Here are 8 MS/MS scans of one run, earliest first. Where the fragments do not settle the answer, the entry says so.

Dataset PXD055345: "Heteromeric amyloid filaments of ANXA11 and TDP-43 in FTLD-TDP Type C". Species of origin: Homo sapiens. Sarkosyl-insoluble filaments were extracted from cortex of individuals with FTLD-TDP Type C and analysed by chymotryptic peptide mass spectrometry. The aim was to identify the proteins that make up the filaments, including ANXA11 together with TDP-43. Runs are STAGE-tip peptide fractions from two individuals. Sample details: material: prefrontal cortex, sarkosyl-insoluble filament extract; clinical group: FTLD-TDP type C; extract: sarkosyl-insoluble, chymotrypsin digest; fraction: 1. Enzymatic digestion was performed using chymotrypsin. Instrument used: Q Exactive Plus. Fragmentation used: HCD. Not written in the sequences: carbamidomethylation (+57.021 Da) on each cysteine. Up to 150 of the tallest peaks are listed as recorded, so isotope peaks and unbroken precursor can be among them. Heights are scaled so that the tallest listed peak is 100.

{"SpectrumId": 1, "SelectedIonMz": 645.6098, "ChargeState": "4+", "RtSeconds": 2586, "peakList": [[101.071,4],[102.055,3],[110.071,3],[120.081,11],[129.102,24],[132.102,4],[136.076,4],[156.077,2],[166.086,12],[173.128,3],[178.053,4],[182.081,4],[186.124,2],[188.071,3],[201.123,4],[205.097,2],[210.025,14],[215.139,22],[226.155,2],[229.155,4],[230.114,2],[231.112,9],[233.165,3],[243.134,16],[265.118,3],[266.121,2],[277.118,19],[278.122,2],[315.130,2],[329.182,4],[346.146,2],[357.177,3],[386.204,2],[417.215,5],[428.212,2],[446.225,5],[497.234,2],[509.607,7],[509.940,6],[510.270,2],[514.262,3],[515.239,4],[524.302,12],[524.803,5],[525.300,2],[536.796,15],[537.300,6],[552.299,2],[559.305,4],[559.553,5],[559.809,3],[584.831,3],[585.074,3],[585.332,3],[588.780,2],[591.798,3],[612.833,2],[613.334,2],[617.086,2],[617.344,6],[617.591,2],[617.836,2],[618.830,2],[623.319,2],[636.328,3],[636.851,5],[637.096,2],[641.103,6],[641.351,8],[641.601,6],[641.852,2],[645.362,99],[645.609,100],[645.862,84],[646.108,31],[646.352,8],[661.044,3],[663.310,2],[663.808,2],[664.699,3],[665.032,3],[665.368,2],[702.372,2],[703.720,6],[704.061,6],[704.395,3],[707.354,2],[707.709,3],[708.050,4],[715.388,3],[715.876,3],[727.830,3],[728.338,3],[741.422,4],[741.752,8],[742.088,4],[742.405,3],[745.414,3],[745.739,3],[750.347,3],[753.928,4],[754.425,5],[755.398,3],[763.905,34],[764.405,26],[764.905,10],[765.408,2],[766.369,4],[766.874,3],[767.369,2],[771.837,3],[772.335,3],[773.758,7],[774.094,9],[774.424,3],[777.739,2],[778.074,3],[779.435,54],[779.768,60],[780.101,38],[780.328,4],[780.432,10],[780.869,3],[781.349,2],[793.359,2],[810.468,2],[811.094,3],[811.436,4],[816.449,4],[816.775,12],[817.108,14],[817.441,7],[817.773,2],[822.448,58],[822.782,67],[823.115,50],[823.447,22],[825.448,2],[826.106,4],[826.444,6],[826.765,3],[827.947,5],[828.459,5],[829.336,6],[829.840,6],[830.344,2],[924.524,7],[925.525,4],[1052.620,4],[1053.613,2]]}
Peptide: IENLQRAVKPNKDNSRRVDNVL at M+1
ID confidence: 99%
Peak identities: y1 (132.10) | y5 (559.31) | y9^2 (536.80) | y12^2 (715.39) | y13^2 (763.91) | y13^3 (509.61) | y14^2 (827.95) | y14^3 (552.30) | y17^3 (661.04) | y18^3 (703.72) | y19^3 (741.42) | y20^3 (779.44) | y20^4 (584.83) | y21^3 (822.45) | y21^4 (617.09) | b2 (243.13) | b3 (357.18) | b6 (754.43) | b7 (825.45) | b8 (924.52) | b9 (1052.62) | b13^2 (753.93) | b19^3 (745.41) | b21^3 (816.45) | y13-NH3^2 (755.40) | a2 (215.14) | a3 (329.18) | prec-NH3^4 (641.10) | prec^4 (645.36) | internal KP (226.16) | internal VDNV (428.21) | immonium Q (101.07) | immonium E (102.06) | y13^3 M+1 (509.94) | y13^3 M+2 (510.27) | y9^2 M+1 (537.30) | prec-NH3^4 M+1 (641.35) | prec-NH3^4 M+2 (641.60) | prec-NH3^4 M+3 (641.85) | prec^4 M+1 (645.61) | prec^4 M+2 (645.86) | prec^4 M+3 (646.11) | y18^3 M+1 (704.06) | y18^3 M+2 (704.40) | y19^3 M+1 (741.75) | y19^3 M+2 (742.09) | y13^2 M+1 (764.41) | y13^2 M+2 (764.91) | y13^2 M+3 (765.41) | y20^3 M+1 (779.77) | y20^3 M+2 (780.10) | y20^3 M+3 (780.43) | y21^3 M+1 (822.78) | y21^3 M+2 (823.12) | y21^3 M+3 (823.45) | b7 M+1 (826.44) | b8 M+1 (925.53)

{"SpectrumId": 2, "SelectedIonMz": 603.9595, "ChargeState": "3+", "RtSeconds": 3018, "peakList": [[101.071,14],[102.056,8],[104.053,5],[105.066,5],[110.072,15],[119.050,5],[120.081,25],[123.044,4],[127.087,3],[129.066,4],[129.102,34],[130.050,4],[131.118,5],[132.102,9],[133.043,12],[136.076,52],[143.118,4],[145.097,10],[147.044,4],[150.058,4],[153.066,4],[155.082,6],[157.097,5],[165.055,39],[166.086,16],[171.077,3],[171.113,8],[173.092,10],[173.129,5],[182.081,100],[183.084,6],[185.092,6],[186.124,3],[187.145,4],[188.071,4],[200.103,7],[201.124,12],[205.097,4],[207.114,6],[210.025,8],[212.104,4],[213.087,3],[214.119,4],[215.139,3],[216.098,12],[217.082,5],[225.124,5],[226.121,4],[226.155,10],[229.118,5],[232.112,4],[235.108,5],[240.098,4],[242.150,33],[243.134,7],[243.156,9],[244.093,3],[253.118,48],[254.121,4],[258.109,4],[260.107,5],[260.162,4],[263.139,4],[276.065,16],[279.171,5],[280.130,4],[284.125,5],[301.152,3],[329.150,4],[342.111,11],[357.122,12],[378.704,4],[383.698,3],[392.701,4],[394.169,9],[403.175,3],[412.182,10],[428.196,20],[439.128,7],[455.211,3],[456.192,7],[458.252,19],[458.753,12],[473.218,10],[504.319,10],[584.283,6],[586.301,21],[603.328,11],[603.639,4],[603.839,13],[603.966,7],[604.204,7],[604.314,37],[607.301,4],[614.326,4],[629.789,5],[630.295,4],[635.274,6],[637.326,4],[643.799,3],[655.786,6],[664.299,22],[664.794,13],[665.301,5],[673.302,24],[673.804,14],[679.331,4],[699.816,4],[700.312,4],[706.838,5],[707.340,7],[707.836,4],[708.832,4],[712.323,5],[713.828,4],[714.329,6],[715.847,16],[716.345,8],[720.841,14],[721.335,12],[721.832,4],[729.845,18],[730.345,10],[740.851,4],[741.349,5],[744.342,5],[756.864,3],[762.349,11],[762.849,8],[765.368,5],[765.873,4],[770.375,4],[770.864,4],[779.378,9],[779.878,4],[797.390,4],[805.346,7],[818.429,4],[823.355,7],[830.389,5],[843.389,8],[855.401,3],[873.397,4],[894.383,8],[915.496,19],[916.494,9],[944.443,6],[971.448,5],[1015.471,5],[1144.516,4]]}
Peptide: ATGN(deam)DRKEAAENSLVAY
ID confidence: 80%
Peak identities: y1 (182.08) | y2 (253.12) | b2 (173.09) | b9 (944.44) | b10 (1015.47) | b11 (1144.52) | b12^2 (629.79) | b13^2 (673.30) | b14^2 (729.85) | b15^2 (779.38) | y2-H2O (235.11) | b2-H2O (155.08) | b3-H2O (212.10) | b8-H2O (855.40) | b13-H2O^2 (664.30) | b14-H2O^2 (720.84) | b15-H2O^2 (770.38) | b15-NH3^2 (770.86) | a2 (145.10) | immonium E (102.06) | immonium Y (136.08) | y1 M+1 (183.08) | y2 M+1 (254.12) | b12^2 M+1 (630.30) | b13^2 M+1 (673.80) | b14^2 M+1 (730.35) | b15^2 M+1 (779.88)

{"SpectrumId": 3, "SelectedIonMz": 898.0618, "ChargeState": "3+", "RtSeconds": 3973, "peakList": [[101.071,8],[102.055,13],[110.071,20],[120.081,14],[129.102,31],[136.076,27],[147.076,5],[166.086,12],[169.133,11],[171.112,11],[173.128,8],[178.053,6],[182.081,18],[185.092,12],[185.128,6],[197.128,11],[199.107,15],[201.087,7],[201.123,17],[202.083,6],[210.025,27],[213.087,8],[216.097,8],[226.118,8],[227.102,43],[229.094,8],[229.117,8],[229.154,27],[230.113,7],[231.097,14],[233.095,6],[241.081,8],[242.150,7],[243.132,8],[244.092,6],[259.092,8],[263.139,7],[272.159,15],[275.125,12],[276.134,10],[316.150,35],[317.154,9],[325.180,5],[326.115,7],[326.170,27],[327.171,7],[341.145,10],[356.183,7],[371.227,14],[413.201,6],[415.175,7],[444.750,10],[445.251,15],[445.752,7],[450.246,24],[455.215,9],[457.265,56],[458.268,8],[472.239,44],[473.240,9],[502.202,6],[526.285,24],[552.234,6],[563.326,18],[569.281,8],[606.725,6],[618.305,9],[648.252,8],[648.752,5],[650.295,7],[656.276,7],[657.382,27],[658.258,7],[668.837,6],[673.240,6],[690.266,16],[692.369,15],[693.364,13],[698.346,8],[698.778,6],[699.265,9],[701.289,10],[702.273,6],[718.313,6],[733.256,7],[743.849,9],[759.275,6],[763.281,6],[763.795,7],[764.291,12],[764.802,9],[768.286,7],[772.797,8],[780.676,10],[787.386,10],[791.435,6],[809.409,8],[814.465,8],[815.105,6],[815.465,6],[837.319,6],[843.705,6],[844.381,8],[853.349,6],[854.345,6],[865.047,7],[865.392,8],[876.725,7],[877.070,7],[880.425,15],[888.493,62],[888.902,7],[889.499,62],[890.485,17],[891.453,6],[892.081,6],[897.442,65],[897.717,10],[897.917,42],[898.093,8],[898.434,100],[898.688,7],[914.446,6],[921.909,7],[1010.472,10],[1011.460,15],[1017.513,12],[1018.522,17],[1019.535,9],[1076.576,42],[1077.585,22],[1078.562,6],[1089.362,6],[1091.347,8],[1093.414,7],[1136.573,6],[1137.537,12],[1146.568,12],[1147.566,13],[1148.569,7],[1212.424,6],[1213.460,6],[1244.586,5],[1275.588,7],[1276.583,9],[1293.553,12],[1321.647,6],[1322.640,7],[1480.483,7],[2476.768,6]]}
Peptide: HHVNSYDEDDTTEEEPVEIRQF at M+3
ID confidence: 85%
Peak identities: y1 (166.09) | y3 (450.25) | y4 (563.33) | y5 (692.37) | y6 (791.44) | y7 (888.49) | y7^2 (444.75) | y9 (1146.57) | b2 (275.13) | b7 (853.35) | b10^2 (606.73) | y2-H2O (276.13) | b3-H2O (356.18) | b11-H2O^2 (648.25) | b12-H2O^2 (698.78) | b12-NH3^2 (699.27) | immonium Q (101.07) | immonium E (102.06) | immonium H (110.07) | immonium F (120.08) | immonium Y (136.08) | y7^2 M+1 (445.25) | y7^2 M+2 (445.75) | b11-H2O^2 M+1 (648.75) | b7 M+1 (854.35) | y7 M+1 (889.50) | y9 M+1 (1147.57) | y9 M+2 (1148.57)

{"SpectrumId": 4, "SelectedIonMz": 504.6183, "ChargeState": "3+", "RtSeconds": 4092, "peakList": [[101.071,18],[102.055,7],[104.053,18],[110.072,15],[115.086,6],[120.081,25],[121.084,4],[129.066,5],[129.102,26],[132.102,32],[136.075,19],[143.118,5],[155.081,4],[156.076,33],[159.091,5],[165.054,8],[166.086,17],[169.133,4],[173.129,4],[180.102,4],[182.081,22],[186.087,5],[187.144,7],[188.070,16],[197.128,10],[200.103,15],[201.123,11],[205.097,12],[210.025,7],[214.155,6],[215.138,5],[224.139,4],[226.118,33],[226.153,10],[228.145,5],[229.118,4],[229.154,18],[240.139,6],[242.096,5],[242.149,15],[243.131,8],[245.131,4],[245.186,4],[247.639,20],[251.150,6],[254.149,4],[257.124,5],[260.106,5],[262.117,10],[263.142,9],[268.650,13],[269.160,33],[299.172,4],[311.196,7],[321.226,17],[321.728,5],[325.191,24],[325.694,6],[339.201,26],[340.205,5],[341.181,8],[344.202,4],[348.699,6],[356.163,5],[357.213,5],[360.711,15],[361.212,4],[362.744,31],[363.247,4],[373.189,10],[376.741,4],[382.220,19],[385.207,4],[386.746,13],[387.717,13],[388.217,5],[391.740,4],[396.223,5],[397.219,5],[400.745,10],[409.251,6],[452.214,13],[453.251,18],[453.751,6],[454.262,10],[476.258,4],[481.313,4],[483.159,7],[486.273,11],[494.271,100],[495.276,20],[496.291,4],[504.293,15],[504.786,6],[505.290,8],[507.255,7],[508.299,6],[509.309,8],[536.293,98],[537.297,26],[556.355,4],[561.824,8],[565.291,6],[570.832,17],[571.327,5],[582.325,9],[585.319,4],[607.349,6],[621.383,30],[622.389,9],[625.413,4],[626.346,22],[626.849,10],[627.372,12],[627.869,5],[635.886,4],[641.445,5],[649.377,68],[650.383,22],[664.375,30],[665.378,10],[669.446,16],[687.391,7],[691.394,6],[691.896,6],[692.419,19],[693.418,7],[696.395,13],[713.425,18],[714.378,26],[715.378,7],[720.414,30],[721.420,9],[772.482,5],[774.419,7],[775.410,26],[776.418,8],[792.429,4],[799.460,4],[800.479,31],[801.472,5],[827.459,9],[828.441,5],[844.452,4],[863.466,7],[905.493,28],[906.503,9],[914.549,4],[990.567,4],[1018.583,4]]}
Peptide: RAPGPGLAQGLPQLH
ID confidence: 99%
Peak identities: y1 (156.08) | y2 (269.16) | y3 (397.22) | y4 (494.27) | y4^2 (247.64) | y5 (607.35) | y6 (664.38) | y7 (792.43) | y8 (863.47) | b2 (228.15) | b4 (382.22) | b5^2 (240.14) | b6 (536.29) | b6^2 (268.65) | b7 (649.38) | b7^2 (325.19) | b8 (720.41) | b8^2 (360.71) | b10 (905.49) | b10^2 (453.25) | b11 (1018.58) | y2-H2O (251.15) | y4-H2O (476.26) | y7-NH3 (775.41) | a6 (508.30) | a7 (621.38) | a8 (692.42) | internal APG (226.12) | internal GLA (242.15) | internal AQG (257.12) | internal QGL (299.17) | internal LPQ (339.20) | internal QGLP (396.22) | immonium Q (101.07) | immonium H (110.07) | b7^2 M+1 (325.69) | internal LPQ M+1 (340.21) | b8^2 M+1 (361.21) | b10^2 M+1 (453.75) | y4 M+1 (495.28) | b6 M+1 (537.30) | a7 M+1 (622.39) | b7 M+1 (650.38) | y6 M+1 (665.38) | a8 M+1 (693.42) | b8 M+1 (721.42) | y7-NH3 M+1 (776.42) | b10 M+1 (906.50)

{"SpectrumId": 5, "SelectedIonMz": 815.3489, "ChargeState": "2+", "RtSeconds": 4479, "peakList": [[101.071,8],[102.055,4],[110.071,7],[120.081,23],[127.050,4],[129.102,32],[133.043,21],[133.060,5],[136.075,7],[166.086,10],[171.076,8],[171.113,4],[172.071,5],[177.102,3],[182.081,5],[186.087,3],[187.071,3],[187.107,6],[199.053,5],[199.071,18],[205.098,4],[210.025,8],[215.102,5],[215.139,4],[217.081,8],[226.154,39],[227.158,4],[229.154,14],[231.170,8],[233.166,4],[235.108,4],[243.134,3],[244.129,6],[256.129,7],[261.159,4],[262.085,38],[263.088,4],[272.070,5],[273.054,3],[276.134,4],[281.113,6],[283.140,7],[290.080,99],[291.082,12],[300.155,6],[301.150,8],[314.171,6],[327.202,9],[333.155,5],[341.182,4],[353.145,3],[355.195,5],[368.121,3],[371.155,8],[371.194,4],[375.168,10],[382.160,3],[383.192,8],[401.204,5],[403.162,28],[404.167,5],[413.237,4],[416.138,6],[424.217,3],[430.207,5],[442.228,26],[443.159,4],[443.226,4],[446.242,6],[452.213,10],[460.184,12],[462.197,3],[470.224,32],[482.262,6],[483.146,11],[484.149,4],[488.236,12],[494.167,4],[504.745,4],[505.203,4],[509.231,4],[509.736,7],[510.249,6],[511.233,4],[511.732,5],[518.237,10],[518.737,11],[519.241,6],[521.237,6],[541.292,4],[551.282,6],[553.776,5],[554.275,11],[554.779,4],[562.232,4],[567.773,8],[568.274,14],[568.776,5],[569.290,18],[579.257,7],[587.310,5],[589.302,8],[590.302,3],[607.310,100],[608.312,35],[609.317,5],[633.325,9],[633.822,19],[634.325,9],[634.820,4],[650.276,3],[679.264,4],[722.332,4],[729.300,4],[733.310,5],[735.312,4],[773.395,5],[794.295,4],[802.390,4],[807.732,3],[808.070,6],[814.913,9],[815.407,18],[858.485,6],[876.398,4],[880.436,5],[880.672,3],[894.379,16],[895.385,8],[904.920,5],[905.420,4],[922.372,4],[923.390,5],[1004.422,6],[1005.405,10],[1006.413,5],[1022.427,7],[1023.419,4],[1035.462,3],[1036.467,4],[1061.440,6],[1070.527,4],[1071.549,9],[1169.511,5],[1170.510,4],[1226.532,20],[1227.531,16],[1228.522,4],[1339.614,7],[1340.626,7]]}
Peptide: CEIGFQGDDPKTDF at M+1
ID confidence: 99%
Peak identities: y1 (166.09) | y2 (281.11) | y3 (382.16) | y4 (510.25) | y5 (607.31) | y6 (722.33) | y8 (894.38) | y9 (1022.43) | y10 (1169.51) | y11 (1226.53) | y12 (1339.61) | b2 (290.08) | b3 (403.16) | b4 (460.18) | b6 (735.31) | y5-H2O (589.30) | y9-H2O (1004.42) | y9-NH3 (1005.41) | b2-H2O (272.07) | a1 (133.04) | a2 (262.09) | a3 (375.17) | internal IG (171.11) | internal GF-CO (177.10) | internal QG (186.09) | internal TD-H2O (199.07) | internal GF (205.10) | internal EI-CO (215.14) | internal TD (217.08) | internal PK (226.15) | internal EI (243.13) | internal FQ (276.13) | internal EIG (300.16) | internal PKT (327.20) | internal GFQ (333.16) | internal DPK (341.18) | internal QGDD (416.14) | internal DPKT (442.23) | immonium Q (101.07) | immonium E (102.06) | immonium F (120.08) | internal PK M+1 (227.16) | a2 M+1 (263.09) | b2 M+1 (291.08) | b3 M+1 (404.17) | y5-H2O M+1 (590.30) | y5 M+1 (608.31) | y5 M+2 (609.32) | y8 M+1 (895.39) | y9-NH3 M+1 (1006.41) | y10 M+1 (1170.51) | y11 M+1 (1227.53) | y12 M+1 (1340.63)

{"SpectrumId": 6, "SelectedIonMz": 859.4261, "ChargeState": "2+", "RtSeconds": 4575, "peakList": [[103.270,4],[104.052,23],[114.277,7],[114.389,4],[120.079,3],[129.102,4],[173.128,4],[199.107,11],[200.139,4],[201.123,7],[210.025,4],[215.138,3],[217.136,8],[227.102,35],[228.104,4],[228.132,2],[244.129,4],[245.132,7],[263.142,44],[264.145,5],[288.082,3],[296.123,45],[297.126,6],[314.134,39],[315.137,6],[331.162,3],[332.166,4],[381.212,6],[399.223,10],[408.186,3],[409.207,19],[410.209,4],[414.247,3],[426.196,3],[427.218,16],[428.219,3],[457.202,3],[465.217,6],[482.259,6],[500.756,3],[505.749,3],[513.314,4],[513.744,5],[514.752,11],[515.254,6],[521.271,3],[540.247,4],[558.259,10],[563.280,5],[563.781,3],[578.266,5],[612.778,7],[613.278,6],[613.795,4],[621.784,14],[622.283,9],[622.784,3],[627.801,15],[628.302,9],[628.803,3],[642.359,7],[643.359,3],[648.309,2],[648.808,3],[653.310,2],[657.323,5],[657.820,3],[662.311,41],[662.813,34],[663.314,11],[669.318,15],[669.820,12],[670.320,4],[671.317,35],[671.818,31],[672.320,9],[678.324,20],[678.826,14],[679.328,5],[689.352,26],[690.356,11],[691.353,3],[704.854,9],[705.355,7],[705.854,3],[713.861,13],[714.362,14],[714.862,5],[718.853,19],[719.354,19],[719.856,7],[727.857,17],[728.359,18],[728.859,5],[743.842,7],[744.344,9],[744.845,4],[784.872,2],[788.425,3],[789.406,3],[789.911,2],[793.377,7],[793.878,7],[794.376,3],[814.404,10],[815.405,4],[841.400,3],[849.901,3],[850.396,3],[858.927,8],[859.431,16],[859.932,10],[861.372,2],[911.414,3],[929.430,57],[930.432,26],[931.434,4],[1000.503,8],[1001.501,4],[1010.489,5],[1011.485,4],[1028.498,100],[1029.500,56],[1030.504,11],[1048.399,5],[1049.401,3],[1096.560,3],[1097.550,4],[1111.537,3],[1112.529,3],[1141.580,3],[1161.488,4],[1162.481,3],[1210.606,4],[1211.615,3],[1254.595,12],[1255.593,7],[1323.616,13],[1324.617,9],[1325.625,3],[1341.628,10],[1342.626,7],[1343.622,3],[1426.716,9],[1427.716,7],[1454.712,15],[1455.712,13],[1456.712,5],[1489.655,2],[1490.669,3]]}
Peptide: RKEVEGDDVPESIML at M+1
ID confidence: 99%
Peak identities: y2 (263.14) | y6 (689.35) | y7 (788.43) | b3 (414.25) | b4 (513.31) | b5 (642.36) | b7 (814.40) | b8 (929.43) | b8^2 (465.22) | b9 (1028.50) | b9^2 (514.75) | b10^2 (563.28) | b11 (1254.60) | b11^2 (627.80) | b12 (1341.63) | b12^2 (671.32) | b13 (1454.71) | b13^2 (727.86) | b14^2 (793.38) | y2-H2O (245.13) | b8-H2O (911.41) | b9-H2O (1010.49) | b9-H2O^2 (505.75) | b12-H2O (1323.62) | b12-H2O^2 (662.31) | b13-H2O^2 (718.85) | b14-NH3^2 (784.87) | a9 (1000.50) | a13 (1426.72) | prec^2 (858.93) | internal SI-CO (173.13) | internal PE-CO (199.11) | internal SI (201.12) | internal PE (227.10) | internal GDD (288.08) | internal PES-H2O (296.12) | internal PES (314.13) | internal SIM (332.17) | internal PESI (427.22) | internal PESIM (558.26) | immonium M (104.05) | internal PE M+1 (228.10) | y2 M+1 (264.15) | internal PES-H2O M+1 (297.13) | internal PES M+1 (315.14) | internal PESI M+1 (428.22) | b9^2 M+1 (515.25) | b10^2 M+1 (563.78) | b11^2 M+1 (628.30) | b11^2 M+2 (628.80) | b5 M+1 (643.36) | b12-H2O^2 M+1 (662.81) | b12-H2O^2 M+2 (663.31) | b12^2 M+1 (671.82) | b12^2 M+2 (672.32) | y6 M+1 (690.36) | y6 M+2 (691.35) | b13-H2O^2 M+1 (719.35) | b13-H2O^2 M+2 (719.86) | b13^2 M+1 (728.36) | b13^2 M+2 (728.86) | b14^2 M+1 (793.88) | b14^2 M+2 (794.38) | b7 M+1 (815.41) | prec^2 M+1 (859.43) | prec^2 M+2 (859.93) | b8 M+1 (930.43) | b8 M+2 (931.43) | a9 M+1 (1001.50) | b9-H2O M+1 (1011.49) | b9 M+1 (1029.50) | b9 M+2 (1030.50) | b11 M+1 (1255.59) | b12-H2O M+1 (1324.62) | b12-H2O M+2 (1325.63) | b12 M+1 (1342.63) | b12 M+2 (1343.62) | a13 M+1 (1427.72) | b13 M+1 (1455.71) | b13 M+2 (1456.71)

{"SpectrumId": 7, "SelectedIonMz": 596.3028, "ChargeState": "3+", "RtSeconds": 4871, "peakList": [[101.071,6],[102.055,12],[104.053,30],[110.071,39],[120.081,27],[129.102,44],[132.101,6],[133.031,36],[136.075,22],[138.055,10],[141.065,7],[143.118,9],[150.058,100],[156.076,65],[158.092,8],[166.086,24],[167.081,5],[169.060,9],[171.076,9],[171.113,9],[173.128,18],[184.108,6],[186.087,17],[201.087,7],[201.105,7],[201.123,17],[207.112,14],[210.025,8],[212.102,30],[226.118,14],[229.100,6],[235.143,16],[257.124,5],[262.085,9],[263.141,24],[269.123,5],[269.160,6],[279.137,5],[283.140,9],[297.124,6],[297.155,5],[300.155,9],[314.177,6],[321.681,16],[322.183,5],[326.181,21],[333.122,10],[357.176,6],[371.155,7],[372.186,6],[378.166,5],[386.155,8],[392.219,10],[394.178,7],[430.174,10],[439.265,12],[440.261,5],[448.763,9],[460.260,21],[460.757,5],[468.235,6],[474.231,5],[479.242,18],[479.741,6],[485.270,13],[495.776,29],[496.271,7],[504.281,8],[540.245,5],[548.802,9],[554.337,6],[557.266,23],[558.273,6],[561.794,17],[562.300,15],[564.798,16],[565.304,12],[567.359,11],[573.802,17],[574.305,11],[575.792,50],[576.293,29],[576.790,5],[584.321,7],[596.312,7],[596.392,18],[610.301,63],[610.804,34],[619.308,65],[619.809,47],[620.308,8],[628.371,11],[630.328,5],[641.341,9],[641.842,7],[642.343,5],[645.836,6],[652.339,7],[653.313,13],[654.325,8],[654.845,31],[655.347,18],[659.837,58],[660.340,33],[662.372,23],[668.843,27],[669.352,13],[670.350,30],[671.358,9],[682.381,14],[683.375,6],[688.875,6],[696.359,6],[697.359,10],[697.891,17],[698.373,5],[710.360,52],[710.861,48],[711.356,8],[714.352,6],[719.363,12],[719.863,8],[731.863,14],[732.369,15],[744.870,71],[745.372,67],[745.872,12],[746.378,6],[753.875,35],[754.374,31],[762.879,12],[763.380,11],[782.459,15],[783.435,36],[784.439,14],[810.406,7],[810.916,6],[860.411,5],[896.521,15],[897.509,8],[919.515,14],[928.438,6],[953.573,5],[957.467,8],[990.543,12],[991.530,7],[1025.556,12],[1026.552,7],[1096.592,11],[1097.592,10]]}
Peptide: RGLQVVEHACSVTSLM
ID confidence: 99%
Peak identities: y1 (150.06) | y2 (263.14) | b5 (554.34) | b7 (782.46) | b8 (919.52) | b8^2 (460.26) | b9 (990.54) | b9^2 (495.78) | b10^2 (575.79) | b11^2 (619.31) | b12^2 (668.84) | b13^2 (719.36) | b14^2 (762.88) | b5-NH3^2 (269.16) | b11-H2O^2 (610.30) | b12-H2O^2 (659.84) | b13-H2O^2 (710.36) | b14-H2O^2 (753.88) | b15-H2O^2 (810.41) | immonium Q (101.07) | immonium E (102.06) | immonium M (104.05) | immonium H (110.07) | b8^2 M+1 (460.76) | b10^2 M+1 (576.29) | b10^2 M+2 (576.79) | b11-H2O^2 M+1 (610.80) | b11^2 M+1 (619.81) | b11^2 M+2 (620.31) | b12-H2O^2 M+1 (660.34) | b13-H2O^2 M+1 (710.86) | b13^2 M+1 (719.86) | b14-H2O^2 M+1 (754.37) | b14^2 M+1 (763.38)

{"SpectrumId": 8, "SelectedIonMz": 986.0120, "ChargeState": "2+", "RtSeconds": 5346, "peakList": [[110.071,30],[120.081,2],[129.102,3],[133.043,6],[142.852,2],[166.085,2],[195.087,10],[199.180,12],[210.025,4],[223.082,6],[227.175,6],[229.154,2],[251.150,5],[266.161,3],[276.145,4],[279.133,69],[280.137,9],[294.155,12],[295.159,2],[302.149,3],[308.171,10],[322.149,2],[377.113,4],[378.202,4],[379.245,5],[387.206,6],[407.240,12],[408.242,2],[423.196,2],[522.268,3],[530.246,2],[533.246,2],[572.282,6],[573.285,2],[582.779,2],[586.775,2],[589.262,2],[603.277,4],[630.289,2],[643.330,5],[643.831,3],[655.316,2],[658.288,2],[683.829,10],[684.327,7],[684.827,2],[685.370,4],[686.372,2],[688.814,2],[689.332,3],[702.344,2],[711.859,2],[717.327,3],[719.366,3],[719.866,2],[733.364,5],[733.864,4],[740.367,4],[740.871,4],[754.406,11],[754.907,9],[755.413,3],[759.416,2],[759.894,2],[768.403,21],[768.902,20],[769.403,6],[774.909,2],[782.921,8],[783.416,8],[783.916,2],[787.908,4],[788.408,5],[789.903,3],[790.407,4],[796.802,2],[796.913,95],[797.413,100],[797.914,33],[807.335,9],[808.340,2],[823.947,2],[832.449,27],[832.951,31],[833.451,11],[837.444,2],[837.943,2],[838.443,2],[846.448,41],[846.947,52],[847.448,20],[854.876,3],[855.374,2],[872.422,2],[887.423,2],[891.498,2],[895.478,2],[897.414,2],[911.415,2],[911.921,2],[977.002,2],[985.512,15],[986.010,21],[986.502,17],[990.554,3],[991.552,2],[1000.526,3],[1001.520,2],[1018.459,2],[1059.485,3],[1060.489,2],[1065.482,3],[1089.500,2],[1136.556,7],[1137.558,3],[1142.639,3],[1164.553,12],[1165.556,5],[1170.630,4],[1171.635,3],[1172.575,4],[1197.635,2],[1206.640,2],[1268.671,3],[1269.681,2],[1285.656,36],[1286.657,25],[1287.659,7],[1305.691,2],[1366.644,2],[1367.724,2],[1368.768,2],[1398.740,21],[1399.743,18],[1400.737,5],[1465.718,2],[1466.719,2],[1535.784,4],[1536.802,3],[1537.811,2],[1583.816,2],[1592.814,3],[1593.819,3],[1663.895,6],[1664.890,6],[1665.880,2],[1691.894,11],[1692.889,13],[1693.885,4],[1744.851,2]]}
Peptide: LICTDVAARGIDIHGVPY at M+1
ID confidence: 99%
Peak identities: y2 (279.13) | y3 (378.20) | y5 (572.28) | y6 (685.37) | y11 (1197.64) | y12 (1268.67) | y15 (1583.82) | y16^2 (872.42) | b2 (227.18) | b3 (387.21) | b5 (603.28) | b6 (702.34) | b9 (1000.53) | b11 (1170.63) | b12 (1285.66) | b12^2 (643.33) | b13 (1398.74) | b14 (1535.78) | b14^2 (768.40) | b15 (1592.81) | b15^2 (796.91) | b16 (1691.89) | b16^2 (846.45) | b14-NH3^2 (759.89) | b15-H2O^2 (787.91) | b16-H2O^2 (837.44) | a2 (199.18) | a11 (1142.64) | a16 (1663.90) | prec-NH3^2 (977.00) | prec^2 (985.51) | internal HG (195.09) | internal IH (251.15) | internal HGV (294.16) | internal IHG (308.17) | internal CTD (377.11) | internal IHGV (407.24) | internal DIHG (423.20) | immonium H (110.07) | immonium C(cam) (133.04) | y2 M+1 (280.14) | internal HGV M+1 (295.16) | internal IHGV M+1 (408.24) | y5 M+1 (573.29) | b12^2 M+1 (643.83) | y6 M+1 (686.37) | b14^2 M+1 (768.90) | b14^2 M+2 (769.40) | b15-H2O^2 M+1 (788.41) | b15^2 M+1 (797.41) | b15^2 M+2 (797.91) | b16-H2O^2 M+1 (837.94) | b16-H2O^2 M+2 (838.44) | b16^2 M+1 (846.95) | b16^2 M+2 (847.45) | prec^2 M+1 (986.01) | b11 M+1 (1171.64) | y12 M+1 (1269.68) | b12 M+1 (1286.66) | b12 M+2 (1287.66) | b13 M+1 (1399.74) | b13 M+2 (1400.74) | b15 M+1 (1593.82) | a16 M+1 (1664.89) | a16 M+2 (1665.88) | b16 M+1 (1692.89) | b16 M+2 (1693.89)